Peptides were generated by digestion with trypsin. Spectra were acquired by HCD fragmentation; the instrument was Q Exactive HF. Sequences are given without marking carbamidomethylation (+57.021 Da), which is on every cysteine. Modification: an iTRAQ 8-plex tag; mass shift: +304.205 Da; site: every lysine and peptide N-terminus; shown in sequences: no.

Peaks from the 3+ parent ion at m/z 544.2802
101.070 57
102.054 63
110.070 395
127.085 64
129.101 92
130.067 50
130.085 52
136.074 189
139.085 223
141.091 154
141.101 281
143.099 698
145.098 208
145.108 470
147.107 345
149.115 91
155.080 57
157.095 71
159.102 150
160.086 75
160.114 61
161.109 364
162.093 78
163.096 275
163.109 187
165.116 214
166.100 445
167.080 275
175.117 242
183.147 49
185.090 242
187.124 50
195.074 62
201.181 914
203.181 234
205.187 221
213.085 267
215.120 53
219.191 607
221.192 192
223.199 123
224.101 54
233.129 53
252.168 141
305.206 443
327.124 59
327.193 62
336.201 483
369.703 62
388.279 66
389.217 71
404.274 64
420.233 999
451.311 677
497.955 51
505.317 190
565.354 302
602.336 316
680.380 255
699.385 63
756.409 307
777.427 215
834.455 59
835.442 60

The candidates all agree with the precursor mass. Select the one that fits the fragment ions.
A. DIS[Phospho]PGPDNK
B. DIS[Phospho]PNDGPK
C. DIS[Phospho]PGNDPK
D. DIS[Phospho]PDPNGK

A
Match counts for b and y ions: 7 for A, 3 for B, 5 for C and 3 for D.

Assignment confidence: 99%
Marked peaks: cleaved tag at 305.21, int. PDN at 327.12, y4++ at 389.22, b1 at 420.23, y1 at 451.31, a2 at 505.32, y2 at 565.35, b3-H3PO4 at 602.34, y3 at 680.38, b4-H3PO4 at 699.39, b5-H3PO4 at 756.41, y4 at 777.43, y5 at 834.46